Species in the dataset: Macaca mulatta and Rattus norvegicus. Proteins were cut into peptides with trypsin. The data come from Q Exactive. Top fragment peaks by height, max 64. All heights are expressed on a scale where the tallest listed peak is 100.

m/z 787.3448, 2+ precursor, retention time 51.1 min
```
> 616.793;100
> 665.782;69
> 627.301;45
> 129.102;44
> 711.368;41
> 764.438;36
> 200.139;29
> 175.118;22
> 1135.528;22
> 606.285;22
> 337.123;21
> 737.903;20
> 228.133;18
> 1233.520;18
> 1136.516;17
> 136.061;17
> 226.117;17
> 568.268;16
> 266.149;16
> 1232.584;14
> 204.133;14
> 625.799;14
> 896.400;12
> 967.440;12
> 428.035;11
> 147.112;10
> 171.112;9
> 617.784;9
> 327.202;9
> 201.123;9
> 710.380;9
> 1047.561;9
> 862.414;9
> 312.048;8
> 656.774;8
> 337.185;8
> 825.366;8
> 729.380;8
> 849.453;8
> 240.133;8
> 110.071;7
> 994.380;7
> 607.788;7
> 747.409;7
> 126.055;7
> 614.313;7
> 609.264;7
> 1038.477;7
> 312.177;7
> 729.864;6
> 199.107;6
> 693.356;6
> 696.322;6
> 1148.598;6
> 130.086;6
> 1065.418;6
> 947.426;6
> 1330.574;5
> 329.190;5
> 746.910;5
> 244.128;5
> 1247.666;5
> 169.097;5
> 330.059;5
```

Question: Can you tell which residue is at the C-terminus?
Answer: Arginine, symbol R.

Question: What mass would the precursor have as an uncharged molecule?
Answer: First m/z − 1.00728, then × 2: 1572.675 Da.

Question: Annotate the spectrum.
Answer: 110.07 immonium H | 169.10 internal PA | 175.12 y1 | 226.12 b3-H2O | 240.13 internal PAA | 244.13 b3 | 266.15 internal PPA | 312.18 y2 | 337.19 internal PPAA | 568.27 y11-H3PO4^2 | 616.79 y12-H3PO4^2 | 627.30 y5 | 656.77 y12-H2O^2 | 665.78 y12^2 | 696.32 y6-H3PO4 | 825.37 y7-H3PO4 | 896.40 y8-H3PO4 | 967.44 y9-H3PO4 | 994.38 y8 | 1038.48 y10-H3PO4 | 1065.42 y9 | 1135.53 y11-H3PO4 | 1232.58 y12-H3PO4

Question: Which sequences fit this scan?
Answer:
#1 GSVPPAAAES(+79.97)PSMHR: near certain

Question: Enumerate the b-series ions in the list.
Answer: b3.